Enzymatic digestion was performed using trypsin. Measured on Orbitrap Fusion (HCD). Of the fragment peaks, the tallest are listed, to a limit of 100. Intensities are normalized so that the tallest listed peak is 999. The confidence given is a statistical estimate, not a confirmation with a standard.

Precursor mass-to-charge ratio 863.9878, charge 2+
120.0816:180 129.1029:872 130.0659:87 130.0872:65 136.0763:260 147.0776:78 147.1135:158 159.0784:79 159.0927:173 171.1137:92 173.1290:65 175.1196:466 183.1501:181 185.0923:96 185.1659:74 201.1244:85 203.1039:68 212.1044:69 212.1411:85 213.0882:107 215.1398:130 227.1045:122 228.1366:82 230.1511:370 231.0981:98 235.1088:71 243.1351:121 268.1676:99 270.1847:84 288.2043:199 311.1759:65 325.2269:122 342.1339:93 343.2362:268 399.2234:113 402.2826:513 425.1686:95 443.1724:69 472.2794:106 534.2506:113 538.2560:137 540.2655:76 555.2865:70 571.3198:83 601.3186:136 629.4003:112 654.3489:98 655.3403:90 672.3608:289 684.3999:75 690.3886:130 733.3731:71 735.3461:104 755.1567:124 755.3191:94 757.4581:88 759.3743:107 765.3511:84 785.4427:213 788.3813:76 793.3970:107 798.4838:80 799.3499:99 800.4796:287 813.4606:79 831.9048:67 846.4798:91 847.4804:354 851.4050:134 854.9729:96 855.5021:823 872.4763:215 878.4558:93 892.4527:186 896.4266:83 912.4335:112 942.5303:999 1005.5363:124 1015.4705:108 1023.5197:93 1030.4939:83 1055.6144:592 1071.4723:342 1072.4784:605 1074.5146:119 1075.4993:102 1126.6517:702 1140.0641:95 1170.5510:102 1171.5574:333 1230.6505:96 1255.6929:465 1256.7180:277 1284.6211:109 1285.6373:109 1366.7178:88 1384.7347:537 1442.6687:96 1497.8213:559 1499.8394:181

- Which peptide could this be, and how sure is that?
  TKLEEALSPEVLELR
How sure: confident

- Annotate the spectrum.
  175.12 is y1, 288.20 is y2, 629.40 is y5, 855.50 is y7, 942.53 is y8, 1055.61 is y9, 1126.65 is y10, 1255.69 is y11, 1384.73 is y12, 1497.82 is y13, 813.46 is y14²⁺, 230.15 is b2, 343.24 is b3, 472.28 is b4, 601.32 is b5, 672.36 is b6, 785.44 is b7, 872.48 is b8, 1366.72 is y12-H2O, 212.14 is b2-H2O, 325.23 is b3-H2O, 654.35 is b6-H2O, 173.13 is internal LS-CO, 185.09 is internal SP, 201.12 is internal LS, 215.14 is internal LE-CO, 227.10 is internal PE, 243.14 is internal LE

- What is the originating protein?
  BolA-like protein 1 (BOLA1, Q9Y3E2), residues 38 to 52.